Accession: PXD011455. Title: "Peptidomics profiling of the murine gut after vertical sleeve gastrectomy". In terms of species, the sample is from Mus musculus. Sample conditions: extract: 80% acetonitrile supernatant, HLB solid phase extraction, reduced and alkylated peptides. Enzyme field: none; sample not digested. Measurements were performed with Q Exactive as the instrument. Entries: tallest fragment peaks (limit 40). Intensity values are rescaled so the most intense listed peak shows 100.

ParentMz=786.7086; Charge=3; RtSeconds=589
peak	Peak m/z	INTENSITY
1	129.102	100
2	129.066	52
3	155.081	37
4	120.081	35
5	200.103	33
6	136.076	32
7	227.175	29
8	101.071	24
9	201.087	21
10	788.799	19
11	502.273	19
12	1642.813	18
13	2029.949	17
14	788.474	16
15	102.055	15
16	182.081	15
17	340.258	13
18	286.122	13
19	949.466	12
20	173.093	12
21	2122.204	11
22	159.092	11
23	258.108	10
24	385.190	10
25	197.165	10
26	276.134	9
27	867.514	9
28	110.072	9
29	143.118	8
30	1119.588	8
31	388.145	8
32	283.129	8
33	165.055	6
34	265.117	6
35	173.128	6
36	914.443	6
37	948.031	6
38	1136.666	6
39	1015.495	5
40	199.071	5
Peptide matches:
* AGAESDGQFQFTGIKKYFNSY, 90%
Calculated mass: 2357.0964 Da; Precursor error: +3.2 ppm; Share of listed intensity explained: 42%; Cleavages seen: 8 of 20; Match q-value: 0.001; Protein: ATP synthase F(0) complex subunit k, mitochondrial (Atp5mk, Q78IK2); Precursor neutral mass: 2357.104 Da
Fragment assignments: 101.071 a2+ | 102.055 Imm-E | 120.081 Imm-F | 129.066 b2+ | 136.076 Imm-Y | 182.081 y1+ | 200.103 b3+ | 258.108 internal GAE | 388.145 internal SDGQ | 914.443 y15++ | 949.466 y7+ | 1015.495 y17++ | 1119.588 y9+ | 1642.813 y13+ | 2029.949 y17+